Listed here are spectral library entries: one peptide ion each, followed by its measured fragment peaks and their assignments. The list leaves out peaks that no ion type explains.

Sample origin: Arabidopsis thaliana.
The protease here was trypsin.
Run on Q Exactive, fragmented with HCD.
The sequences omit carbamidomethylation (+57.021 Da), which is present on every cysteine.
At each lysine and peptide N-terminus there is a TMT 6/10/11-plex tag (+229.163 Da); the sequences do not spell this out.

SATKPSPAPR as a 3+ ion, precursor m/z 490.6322
m/z 158.0923 intensiteit 10 [y1-NH3]
m/z 175.1188 intensiteit 43 [y1]
m/z 230.1701 intensiteit 60 [cleaved tag]
m/z 255.1447 intensiteit 64 [y2-NH3]
m/z 272.1707 intensiteit 15 [y2]
m/z 317.2011 intensiteit 14 [b1]
m/z 388.2394 intensiteit 11 [b2]
m/z 423.7755 intensiteit 71 [b4^2]
m/z 440.2606 intensiteit 18 [y4]
m/z 484.6319 intensiteit 14 [p-H2O^3]
m/z 506.8108 intensiteit 20 [b6-H2O^2]
m/z 515.8182 intensiteit 80 [b6^2]
m/z 541.8314 intensiteit 11 [y8^2]
m/z 577.3487 intensiteit 21 [y9^2]
m/z 599.8632 intensiteit 100 [b8^2]
m/z 624.3464 intensiteit 55 [y6]
Confidence: 99%

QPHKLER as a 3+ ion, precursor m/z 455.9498
m/z 110.0710 intensiteit 16 [H immonium]
m/z 158.0921 intensiteit 11 [y1-NH3]
m/z 175.1186 intensiteit 92 [y1]
m/z 230.1697 intensiteit 83 [cleaved tag]
m/z 330.2326 intensiteit 32 [a1]
m/z 358.2281 intensiteit 67 [b1]
m/z 450.2769 intensiteit 18 [p-NH3^3]
m/z 475.3014 intensiteit 25 [b4^2]
m/z 504.8103 intensiteit 100 [y6^2]
m/z 531.8418 intensiteit 9 [b5^2]
m/z 596.3606 intensiteit 43 [b6^2]
m/z 834.4959 intensiteit 17 [int. PHKLE]
m/z 1008.6122 intensiteit 23 [y6]
Confidence: 98%

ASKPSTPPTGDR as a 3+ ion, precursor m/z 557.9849
m/z 158.0924 intensiteit 11 [y1-NH3]
m/z 175.1188 intensiteit 100 [y1]
m/z 230.1700 intensiteit 54 [cleaved tag]
m/z 273.2121 intensiteit 8 [a1]
m/z 301.2070 intensiteit 17 [b1]
m/z 321.6632 intensiteit 8 [y6^2]
m/z 373.2522 intensiteit 41 [b3^2]
m/z 388.2389 intensiteit 8 [b2]
m/z 465.2952 intensiteit 24 [b5^2]
m/z 468.2078 intensiteit 18 [int. PPTGD]
m/z 506.8126 intensiteit 17 [b6-H2O^2]
m/z 515.8179 intensiteit 88 [b6^2]
m/z 545.2674 intensiteit 15 [y5]
m/z 551.9826 intensiteit 24 [p-H2O^3]
m/z 625.2940 intensiteit 16 [y6-NH3]
m/z 642.3199 intensiteit 51 [y6]
m/z 642.8594 intensiteit 8 [y10^2]
m/z 663.3992 intensiteit 11 [b9^2]
m/z 686.3744 intensiteit 24 [y11^2]
m/z 743.3680 intensiteit 8 [y7]
m/z 749.4161 intensiteit 75 [b11^2]
m/z 927.4532 intensiteit 49 [y9]
m/z 1030.6328 intensiteit 8 [b6]
Confidence: 99%